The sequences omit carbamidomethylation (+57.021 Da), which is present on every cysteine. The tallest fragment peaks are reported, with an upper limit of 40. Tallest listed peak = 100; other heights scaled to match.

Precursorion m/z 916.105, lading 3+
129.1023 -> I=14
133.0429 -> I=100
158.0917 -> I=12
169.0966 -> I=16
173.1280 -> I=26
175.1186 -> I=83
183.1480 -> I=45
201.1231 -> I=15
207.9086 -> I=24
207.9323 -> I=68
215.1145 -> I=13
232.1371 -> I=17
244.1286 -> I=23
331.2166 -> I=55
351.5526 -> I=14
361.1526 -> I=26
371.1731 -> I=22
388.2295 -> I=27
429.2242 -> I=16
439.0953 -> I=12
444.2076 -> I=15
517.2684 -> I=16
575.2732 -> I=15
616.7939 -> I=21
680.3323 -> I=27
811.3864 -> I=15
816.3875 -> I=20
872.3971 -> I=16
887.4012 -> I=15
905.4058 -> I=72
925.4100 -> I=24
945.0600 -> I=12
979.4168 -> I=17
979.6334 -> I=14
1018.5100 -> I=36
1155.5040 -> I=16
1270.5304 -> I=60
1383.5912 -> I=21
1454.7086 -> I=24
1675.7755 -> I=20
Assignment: HAHLTDTEIMTLIDETNMYEGVGR
Estimated confidence: confident, 99%
Could also be: none in contention
Calculated monoisotopic mass: 2745.2738 Da; Cleavages seen: 13 of 23; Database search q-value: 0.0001; Protein match: Prefoldin subunit 1 (PFDN1, A0ABI7ZXC6); Measured neutral mass: 2745.293 Da; Residues whose order the peaks leave open: H1-E8, T11-L12, E15-T16, G21-V22
Assignments:
m/z 175.1186: y1
m/z 232.1371: y2
m/z 388.2295: y4
m/z 517.2684: y5
m/z 680.3323: y6
m/z 811.3864: y7
m/z 925.4100: y8
m/z 1155.5040: y10
m/z 1270.5304: y11
m/z 1383.5912: y12
m/z 905.4058: b8
m/z 1018.5100: b9
m/z 575.2732: b10++
m/z 158.0917: y1-NH3
m/z 215.1145: y2-NH3
m/z 887.4012: b8-H2O
m/z 444.2076: b8-H2O++
m/z 616.7939: b11-H2O++

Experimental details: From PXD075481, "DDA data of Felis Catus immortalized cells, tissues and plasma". Sample organism: Felis catus. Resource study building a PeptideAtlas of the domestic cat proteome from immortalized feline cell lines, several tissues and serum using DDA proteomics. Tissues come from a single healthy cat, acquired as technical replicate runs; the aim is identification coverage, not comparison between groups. Tissue homogenized in 8 M urea, reduced (TCEP), alkylated (iodoacetamide), trypsin digested, C18 cleaned; nanoLC DDA on Q Exactive HF, mostly 4 h gradients, three replicate runs per tissue. The sample: material: brain tissue; health: healthy. The enzyme used for digestion was trypsin. Which instrument and fragmentation? Q Exactive HF and HCD.